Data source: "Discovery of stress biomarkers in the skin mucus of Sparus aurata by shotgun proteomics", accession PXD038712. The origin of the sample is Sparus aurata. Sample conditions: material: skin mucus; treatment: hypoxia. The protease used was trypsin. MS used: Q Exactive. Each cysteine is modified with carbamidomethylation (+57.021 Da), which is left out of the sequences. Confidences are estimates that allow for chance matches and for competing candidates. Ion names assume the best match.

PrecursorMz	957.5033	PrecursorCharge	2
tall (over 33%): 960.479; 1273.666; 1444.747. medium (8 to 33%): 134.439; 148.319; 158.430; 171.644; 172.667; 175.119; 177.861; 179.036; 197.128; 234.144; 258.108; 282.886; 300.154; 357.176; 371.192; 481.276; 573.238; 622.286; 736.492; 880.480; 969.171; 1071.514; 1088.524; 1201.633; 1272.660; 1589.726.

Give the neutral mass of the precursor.
Taking the proton mass 1.00728 off the m/z and then multiplying by 2 gives 1912.992 Da.

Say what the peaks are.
{"y(2)": 234.144, "DAA internal": 258.108, "b(3)": 300.154, "DAAV internal": 357.176, "b(4)": 371.192, "PLQAA internal": 481.276, "y(6)": 622.286, "y(9)": 960.479, "y(10)-NH3": 1071.514, "y(11)": 1201.633, "y(12)": 1272.660, "y(12) M+1": 1273.666, "y(14)": 1444.747}

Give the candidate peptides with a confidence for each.
LDAAVTAALQPLQAAMDSK
Reliability: secure

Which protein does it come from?
Cysteine--tRNA ligase, cytoplasmic (CARS1, A0A671X7Q2), residues 242 to 260.

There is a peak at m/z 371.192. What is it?
m/z 371.192 = b(4); the first 4 residues (LDAA), charge 1+.

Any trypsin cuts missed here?
Zero missed sites.